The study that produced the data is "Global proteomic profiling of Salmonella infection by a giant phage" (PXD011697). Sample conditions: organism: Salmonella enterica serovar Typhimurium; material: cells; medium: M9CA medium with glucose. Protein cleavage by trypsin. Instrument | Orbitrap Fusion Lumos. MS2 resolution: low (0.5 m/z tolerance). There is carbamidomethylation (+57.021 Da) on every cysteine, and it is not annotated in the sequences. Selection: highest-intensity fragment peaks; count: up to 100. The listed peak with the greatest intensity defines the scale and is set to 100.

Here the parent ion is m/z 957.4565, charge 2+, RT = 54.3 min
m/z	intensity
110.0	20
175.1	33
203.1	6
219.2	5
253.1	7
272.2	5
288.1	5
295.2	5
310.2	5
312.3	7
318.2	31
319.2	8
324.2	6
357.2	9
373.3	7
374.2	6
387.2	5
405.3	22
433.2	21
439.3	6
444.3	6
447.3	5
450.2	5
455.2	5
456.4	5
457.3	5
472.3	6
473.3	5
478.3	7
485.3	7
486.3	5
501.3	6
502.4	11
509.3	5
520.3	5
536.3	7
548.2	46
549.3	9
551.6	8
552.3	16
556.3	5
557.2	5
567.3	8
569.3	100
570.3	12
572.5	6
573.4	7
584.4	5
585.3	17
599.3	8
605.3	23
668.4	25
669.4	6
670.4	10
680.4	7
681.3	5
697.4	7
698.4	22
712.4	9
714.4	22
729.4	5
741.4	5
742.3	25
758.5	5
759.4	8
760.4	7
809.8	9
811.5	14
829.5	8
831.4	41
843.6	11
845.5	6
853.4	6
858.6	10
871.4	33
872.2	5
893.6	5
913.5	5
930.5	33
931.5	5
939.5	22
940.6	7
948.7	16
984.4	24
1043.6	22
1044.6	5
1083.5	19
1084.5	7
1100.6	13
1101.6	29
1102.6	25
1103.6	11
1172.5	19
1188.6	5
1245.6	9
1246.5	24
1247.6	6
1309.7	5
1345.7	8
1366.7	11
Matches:
#1 [Gln->pyro-Glu]-QLAHDGHELVYVPCHR | 0.50
#2 [Gln->pyro-Glu]-QLAHDGHEIVYVPCHR | 0.50
Precursor neutral mass: 1912.898 Da
Identified fragments for the leading candidate: immonium H at 110.0 | y1+ at 175.1 | y2-NH3+ at 295.2 | y2+ at 312.3 | a4+ at 405.3 | b4+ at 433.2 | y3-NH3+ at 455.2 | y3+ at 472.3 | a5+ at 520.3 | b5+ at 548.2 | b5+ iso1 at 549.3 | y4-NH3+ at 552.3 | y4+ at 569.3 | y4+ iso1 at 570.3 | b6+ at 605.3 | y5+ at 668.4 | y5+ iso1 at 669.4 | a7+ at 714.4 | y12++ at 741.4 | b7+ at 742.3 | y13++ at 809.8 | y6+ at 831.4 | y14++ at 845.5 | b8-H2O+ at 853.4 | b8+ at 871.4 | b8+ iso1 at 872.2 | y7-NH3+ at 913.5 | y7+ at 930.5 | y7+ iso1 at 931.5 | precursor-H2O++ at 948.7 | b9+ at 984.4 | y8+ at 1043.6 | y8+ iso1 at 1044.6 | b10+ at 1083.5 | b10+ iso1 at 1084.5 | y9+ at 1172.5 | b11+ at 1246.5 | b11+ iso1 at 1247.6 | y10+ at 1309.7 | b12+ at 1345.7 | y11+ at 1366.7